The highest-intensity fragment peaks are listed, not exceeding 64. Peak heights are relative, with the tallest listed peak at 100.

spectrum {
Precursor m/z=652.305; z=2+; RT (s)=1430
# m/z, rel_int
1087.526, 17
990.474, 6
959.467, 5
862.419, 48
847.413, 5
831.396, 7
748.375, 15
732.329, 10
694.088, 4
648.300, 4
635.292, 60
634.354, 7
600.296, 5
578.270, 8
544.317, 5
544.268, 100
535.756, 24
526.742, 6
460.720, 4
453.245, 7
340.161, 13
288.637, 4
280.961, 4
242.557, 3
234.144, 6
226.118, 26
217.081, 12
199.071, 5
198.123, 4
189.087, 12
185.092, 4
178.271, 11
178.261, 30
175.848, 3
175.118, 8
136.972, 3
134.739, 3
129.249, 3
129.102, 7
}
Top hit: SEPQNLGGTAC(+71.04)R
P(correct): 0.70
Runners-up: none
Matched peaks: y10++ 544.27, y6 635.29, y8 862.42, int PQ 226.12, y10-NH3++ 535.76, y10 1087.53, y7 748.38, int PQN 340.16, a2 189.09, b2 217.08, y5 578.27, y1 175.12, int PQNL 453.25, y9 990.47, b2-H2O 199.07, int PQ-CO 198.12

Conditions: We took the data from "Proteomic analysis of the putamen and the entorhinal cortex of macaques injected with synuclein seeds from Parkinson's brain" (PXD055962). enzyme=trypsin. Instrument and fragmentation method: Orbitrap Fusion Lumos, HCD.